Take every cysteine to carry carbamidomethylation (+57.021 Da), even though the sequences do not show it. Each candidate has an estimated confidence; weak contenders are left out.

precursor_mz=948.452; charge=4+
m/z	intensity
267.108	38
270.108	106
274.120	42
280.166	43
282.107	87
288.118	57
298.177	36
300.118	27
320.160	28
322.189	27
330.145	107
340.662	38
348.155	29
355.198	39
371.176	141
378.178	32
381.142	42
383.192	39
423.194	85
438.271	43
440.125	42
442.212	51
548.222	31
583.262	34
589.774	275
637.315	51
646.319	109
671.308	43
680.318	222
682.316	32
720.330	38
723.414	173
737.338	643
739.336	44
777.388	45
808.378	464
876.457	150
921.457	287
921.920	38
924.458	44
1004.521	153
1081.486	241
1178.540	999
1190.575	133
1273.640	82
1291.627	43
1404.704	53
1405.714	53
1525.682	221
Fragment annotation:
internal EH	267.11
internal GET-H2O	270.11
internal SW	274.12
internal PLS-H2O	280.17
internal DPS-H2O	282.11
internal GET	288.12
internal PLS	298.18
internal DPS	300.12
y2	322.19
internal PSY-H2O	330.15
y5(2+)	340.66
internal PSY	348.16
internal PLSG	355.20
internal PCL	371.18
b4	423.19
internal PCLA	442.21
y4	583.26
y10(2+)	589.77
b13-H2O(2+)	637.32
b13(2+)	646.32
y11(2+)	671.31
y5	680.32
y6	737.34
b8	777.39
y7	808.38
b9	876.46
y8	921.46
b18-H2O(2+)	924.46
b10	1004.52
y9	1081.49
y10	1178.54
b12	1190.58
b13	1291.63
b14	1404.70
b14 M+1	1405.71
y13	1525.68
Putative peptide: GVEHPLSGVQGETLTSWSLATDPSYPCLAGPCTFR
Assignment confidence: 99%
Chemical formula: C166H252N44O54S2 | Monoisotopic mass: 3789.7767 Da | Cleavages seen: 17 of 34 | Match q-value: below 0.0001 | Protein: ATPase family AAA domain-containing protein 3B (ATAD3B, Q5T9A4) | Location: 580-614 | Observed mass: 3789.779 Da | Residues whose order the peaks leave open: G1-H4, P5-G8, G11-E12, T15-D22, P23-S24, C32-T33, F34-R35

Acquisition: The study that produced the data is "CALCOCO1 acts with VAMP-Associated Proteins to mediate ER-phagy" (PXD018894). Origin (species): Homo sapiens. Sample conditions: strain: Flp-In T-REx HEK293; material: cell lysate; genotype: stable expression of EGFP-CALCOCO1; treatment: bait: EGFP-CALCOCO1; extract: GFP immunoprecipitate. Protease for the digest: trypsin. The mass spectrometer used was Q Exactive, with HCD as the fragmentation method.